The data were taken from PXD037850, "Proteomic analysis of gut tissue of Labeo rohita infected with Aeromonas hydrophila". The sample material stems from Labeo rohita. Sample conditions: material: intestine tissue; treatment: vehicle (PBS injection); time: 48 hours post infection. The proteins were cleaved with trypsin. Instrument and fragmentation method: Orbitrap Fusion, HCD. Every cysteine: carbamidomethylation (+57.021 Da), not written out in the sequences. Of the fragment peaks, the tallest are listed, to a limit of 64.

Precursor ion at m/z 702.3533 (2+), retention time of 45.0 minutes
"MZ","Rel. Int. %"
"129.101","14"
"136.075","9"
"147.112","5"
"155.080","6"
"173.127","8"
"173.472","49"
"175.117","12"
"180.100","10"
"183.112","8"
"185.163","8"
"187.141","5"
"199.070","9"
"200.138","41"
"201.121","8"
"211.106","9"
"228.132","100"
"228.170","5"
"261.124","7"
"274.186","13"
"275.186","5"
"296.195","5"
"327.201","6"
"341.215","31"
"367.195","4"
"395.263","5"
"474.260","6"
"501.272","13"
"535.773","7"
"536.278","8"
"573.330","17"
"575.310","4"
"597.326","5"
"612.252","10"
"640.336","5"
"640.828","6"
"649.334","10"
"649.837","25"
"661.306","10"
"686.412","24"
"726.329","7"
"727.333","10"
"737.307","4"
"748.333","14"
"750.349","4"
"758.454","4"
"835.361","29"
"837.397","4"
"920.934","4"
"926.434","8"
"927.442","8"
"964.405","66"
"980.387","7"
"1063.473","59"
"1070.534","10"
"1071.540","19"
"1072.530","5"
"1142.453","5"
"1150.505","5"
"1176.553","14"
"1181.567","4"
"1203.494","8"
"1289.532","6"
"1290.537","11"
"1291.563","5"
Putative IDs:
- INIVESSCPTGAR, 0.99
Modified residues: only the fixed ones
Calculated mass: 1402.6875 Da
Share of listed intensity explained: 47%
Backbone bonds with an ion: 8 of 12
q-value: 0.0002
Neutral mass: 1402.692 Da
Matched peaks: y1 (175.117); y5 (501.272); y6 (661.306); y7 (748.333); y8 (835.361); y9 (964.405); y10 (1063.473); y11 (1176.553); b2 (228.132); b3 (341.215); b2-NH3 (211.106); a2 (200.138); internal-NIV (327.201)